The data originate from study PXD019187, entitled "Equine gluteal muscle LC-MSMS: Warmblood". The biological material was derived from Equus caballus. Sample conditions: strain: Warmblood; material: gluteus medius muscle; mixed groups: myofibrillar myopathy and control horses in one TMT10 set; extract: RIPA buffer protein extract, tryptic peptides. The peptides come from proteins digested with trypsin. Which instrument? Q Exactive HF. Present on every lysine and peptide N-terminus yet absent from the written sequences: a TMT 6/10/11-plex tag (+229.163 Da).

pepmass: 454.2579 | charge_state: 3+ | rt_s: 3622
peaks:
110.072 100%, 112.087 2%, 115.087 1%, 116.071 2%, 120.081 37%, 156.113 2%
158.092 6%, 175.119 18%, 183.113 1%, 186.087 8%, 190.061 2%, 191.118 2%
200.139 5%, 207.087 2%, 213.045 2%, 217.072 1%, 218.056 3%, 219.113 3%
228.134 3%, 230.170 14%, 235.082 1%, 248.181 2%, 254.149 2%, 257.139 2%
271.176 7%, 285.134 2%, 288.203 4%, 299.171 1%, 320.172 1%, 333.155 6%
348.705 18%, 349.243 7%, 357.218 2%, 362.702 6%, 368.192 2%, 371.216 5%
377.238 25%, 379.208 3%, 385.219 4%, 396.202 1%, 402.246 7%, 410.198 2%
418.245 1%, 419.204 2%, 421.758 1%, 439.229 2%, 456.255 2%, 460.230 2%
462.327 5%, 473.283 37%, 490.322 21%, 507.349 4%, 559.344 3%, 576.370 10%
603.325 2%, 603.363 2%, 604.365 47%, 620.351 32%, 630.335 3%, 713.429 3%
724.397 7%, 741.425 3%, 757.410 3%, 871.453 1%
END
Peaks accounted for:
175.119: y1 +R
288.203: y2 +I
402.246: y3 +N
473.283: y4 +A
620.351: y5 +F
757.410: y6 +H
379.208: y6(2+)
871.453: y7 +N
377.238: b1 +F
490.322: b2 +L
604.365: b3 +N
741.425: b4 +H
371.216: b4(2+)
158.092: y1-NH3
271.176: y2-NH3
385.219: y3-NH3
456.255: y4-NH3
603.325: y5-NH3
724.397: b4-NH3
362.702: b4-NH3(2+)
349.243: a1
462.327: a2
576.370: a3
713.429: a4
186.087: internal AN
191.118: internal FA-CO
200.139: internal LN-CO
219.113: internal FA
228.134: internal LN
257.139: internal HF-CO
285.134: internal HF
299.171: internal ANI
333.155: internal FAN
110.072: Imm-H
112.087: Imm-R-NH3
120.081: Imm-F
230.170: cleaved tag
Possible identities:
1. FLNHFANIR (99%)
Modified residues: only the fixed ones
Cleavages seen: 8 of 8
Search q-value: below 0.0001
Residues whose order the peaks leave open: none